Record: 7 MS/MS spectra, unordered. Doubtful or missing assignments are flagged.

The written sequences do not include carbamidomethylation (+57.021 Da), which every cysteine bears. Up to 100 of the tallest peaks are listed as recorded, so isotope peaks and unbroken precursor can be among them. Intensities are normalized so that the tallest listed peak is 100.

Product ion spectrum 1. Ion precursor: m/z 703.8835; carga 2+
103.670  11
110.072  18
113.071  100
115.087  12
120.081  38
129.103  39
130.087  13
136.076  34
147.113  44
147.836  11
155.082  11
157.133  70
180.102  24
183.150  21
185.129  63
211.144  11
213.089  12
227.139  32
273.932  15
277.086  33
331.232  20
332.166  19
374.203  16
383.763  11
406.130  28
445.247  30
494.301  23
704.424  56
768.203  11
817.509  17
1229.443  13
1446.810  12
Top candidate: ALM(ox)EEIPIYALK - 0.99
Molecular formula: C65H107N13O19S | Intensity explained: 46% | Bonds covered: 6 of 11
Marked peaks:
- y1, 147.113
- y3, 331.232
- y4, 494.301
- y7, 817.509
- b2, 185.129
- b3, 332.166
- y1-H2O, 129.103
- y1-NH3, 130.087
- a2, 157.133
- internal-M(ox)EE, 406.130
- internal-PIYA, 445.247
- Imm-Y, 136.076

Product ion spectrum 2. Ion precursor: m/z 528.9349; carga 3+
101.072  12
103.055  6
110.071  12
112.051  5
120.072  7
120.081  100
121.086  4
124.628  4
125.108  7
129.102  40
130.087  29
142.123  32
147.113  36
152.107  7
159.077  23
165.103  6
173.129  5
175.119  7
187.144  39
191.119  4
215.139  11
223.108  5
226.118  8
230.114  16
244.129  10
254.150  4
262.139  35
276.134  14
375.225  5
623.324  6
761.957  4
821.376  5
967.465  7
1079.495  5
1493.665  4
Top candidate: ITGAFQDKDSFIDK - 0.90
Molecular formula: C71H109N17O24 | Intensity explained: 73% | Bonds covered: 5 of 13
Marked peaks:
- y1, 147.113
- y2, 262.139
- y3, 375.225
- y8, 967.465
- b2, 215.139
- y1-H2O, 129.102
- y1-NH3, 130.087
- y2-H2O, 244.129
- b3-H2O, 254.150
- a2, 187.144
- internal-TG, 159.077
- internal-TGA, 230.114
- internal-FQ, 276.134
- Imm-Q, 101.072
- Imm-F, 120.081
- Imm-F iso1, 121.086

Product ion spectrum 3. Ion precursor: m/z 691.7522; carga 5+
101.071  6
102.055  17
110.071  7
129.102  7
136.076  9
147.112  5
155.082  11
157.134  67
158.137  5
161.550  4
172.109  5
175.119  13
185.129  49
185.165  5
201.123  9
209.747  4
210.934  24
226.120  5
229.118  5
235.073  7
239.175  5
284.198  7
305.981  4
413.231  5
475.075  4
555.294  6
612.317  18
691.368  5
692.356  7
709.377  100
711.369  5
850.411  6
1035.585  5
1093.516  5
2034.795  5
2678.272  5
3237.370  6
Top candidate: ALVEGEQVHAVELPGQPDRYELSEVPGAATHR - 0.60 or other - 0.40
Marked peaks:
- y1, 175.119
- y5, 555.294
- y6, 612.317
- y7, 709.377
- b2, 185.129
- b3, 284.198
- b4, 413.231
- a2, 157.134
- internal-PG, 155.082
- internal-LS, 201.123
- internal-QP, 226.120
- internal-VE, 229.118
- Imm-Q, 101.071
- Imm-E, 102.055
- Imm-H, 110.071
- Imm-Y, 136.076
- a2 iso1, 158.137

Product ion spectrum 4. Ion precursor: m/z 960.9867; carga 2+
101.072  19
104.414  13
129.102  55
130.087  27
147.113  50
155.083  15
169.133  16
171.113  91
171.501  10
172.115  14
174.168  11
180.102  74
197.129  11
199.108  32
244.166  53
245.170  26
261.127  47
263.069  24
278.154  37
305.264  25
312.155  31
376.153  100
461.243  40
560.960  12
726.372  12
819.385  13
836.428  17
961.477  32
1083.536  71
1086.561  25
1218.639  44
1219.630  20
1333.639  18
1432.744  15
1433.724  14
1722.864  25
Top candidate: LM(ox)DIVDPTDKTVDALMK - 0.90
Molecular formula: C82H141N19O29S2 | Intensity explained: 37% | Bonds covered: 6 of 16
Marked peaks:
- y1, 147.113
- y2, 278.154
- y11, 1218.639
- y13, 1432.744
- b2, 261.127
- b3, 376.153
- y1-H2O, 129.102
- y1-NH3, 130.087
- b2-CH4SO, 197.129
- b3-CH4SO, 312.155

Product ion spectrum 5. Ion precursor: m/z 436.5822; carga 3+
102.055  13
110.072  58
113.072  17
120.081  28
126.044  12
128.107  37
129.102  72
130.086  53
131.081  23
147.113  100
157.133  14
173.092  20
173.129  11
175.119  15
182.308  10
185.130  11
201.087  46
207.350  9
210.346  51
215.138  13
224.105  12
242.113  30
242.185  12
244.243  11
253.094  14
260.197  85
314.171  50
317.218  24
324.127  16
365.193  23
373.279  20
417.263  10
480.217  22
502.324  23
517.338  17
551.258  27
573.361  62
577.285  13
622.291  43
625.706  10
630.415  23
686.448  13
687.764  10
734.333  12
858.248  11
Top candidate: NLHDAAIAEILK - 0.99
Molecular formula: C58H98N16O18 | Intensity explained: 65% | Bonds covered: 9 of 11
Marked peaks:
- y1, 147.113
- y2, 260.197
- y3, 373.279
- y4, 502.324
- y5, 573.361
- y6, 686.448
- b3, 365.193
- b4, 480.217
- b5, 551.258
- b6, 622.291
- y1-H2O, 129.102
- y1-NH3, 130.086
- y2-H2O, 242.185
- internal-AI-CO, 157.133
- internal-AE-CO, 173.092
- internal-AI, 185.130
- internal-AE, 201.087
- internal-HD, 253.094
- internal-IAE, 314.171
- Imm-E, 102.055
- Imm-H, 110.072

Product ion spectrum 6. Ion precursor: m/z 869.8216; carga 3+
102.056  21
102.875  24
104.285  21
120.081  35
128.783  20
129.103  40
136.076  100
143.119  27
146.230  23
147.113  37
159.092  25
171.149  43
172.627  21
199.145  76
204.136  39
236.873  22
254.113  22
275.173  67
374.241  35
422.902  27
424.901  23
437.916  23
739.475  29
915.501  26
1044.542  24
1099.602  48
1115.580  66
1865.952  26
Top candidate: VVVTGLGLVSPVGNTVAEGWANLVAGK - 0.90
Molecular formula: C118H195N31O35 | Intensity explained: 53% | Bonds covered: 9 of 26
Marked peaks:
- y1, 147.113
- y2, 204.136
- y3, 275.173
- y4, 374.241
- y9, 915.501
- y10, 1044.542
- y11, 1115.580
- b2, 199.145
- b8, 739.475
- y1-H2O, 129.103
- a2, 171.149
- Imm-E, 102.056
- Imm-W, 159.092

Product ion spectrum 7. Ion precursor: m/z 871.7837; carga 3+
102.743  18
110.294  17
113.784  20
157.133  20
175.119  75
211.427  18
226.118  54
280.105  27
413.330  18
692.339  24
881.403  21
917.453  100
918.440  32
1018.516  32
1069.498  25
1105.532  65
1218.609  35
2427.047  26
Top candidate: SDIPQVMNGLGVAIISTPQGLMTDR - 0.90
Molecular formula: C111H189N31O37S2 | Intensity explained: 56% | Bonds covered: 5 of 24
Marked peaks:
- y1, 175.119
- y6, 692.339
- y8, 917.453
- y10, 1105.532
- y11, 1218.609
- internal-PQ, 226.118

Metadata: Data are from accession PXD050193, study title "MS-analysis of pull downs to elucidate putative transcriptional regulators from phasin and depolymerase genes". Organism: Cupriavidus necator H16. Digestion enzyme: trypsin. What were the spectra measured on? Q Exactive HF. Charge deconvolution was applied to those fragments whose charge was readable.